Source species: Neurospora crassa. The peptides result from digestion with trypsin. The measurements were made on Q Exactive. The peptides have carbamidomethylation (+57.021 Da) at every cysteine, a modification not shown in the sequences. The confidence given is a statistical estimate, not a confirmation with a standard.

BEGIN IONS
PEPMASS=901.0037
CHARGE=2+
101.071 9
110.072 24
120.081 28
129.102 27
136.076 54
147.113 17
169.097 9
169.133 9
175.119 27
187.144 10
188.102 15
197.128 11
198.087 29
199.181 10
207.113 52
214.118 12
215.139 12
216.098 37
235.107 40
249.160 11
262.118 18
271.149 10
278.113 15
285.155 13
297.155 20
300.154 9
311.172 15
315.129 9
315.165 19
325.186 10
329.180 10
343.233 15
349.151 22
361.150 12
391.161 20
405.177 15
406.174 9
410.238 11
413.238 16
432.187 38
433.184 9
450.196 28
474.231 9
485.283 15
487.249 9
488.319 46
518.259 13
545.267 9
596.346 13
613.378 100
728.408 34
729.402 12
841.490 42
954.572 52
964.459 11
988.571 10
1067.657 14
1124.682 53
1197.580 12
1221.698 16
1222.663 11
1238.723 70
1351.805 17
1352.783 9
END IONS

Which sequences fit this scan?
AYNTLNGLLIDNRPVK, high

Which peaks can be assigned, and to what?
- y1, 147.113
- y3, 343.233
- y5, 613.378
- y6, 728.408
- y7, 841.490
- y8, 954.572
- y9, 1067.657
- y10, 1124.682
- y11, 1238.723
- y12, 1351.805
- b2, 235.107
- b3, 349.151
- b4, 450.196
- y1-18, 129.102
- y5-17, 596.346
- y11-17, 1221.698
- b4-18, 432.187
- b5-18, 545.267
- a2, 207.113
- int PV-28, 169.133
- int TL-28, 187.144
- int NT-28, 188.102
- int PV, 197.128
- int NT-18, 198.087
- int TL, 215.139
- int NT, 216.098
- int NR, 271.149
- int YN, 278.113
- int LNG, 285.155
- int NTL-18, 311.172
- int NTL, 329.180
- immonium Y, 136.076

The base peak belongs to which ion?
m/z 613.378 is y5: the last 5 residues (NRPVK), charge 1+.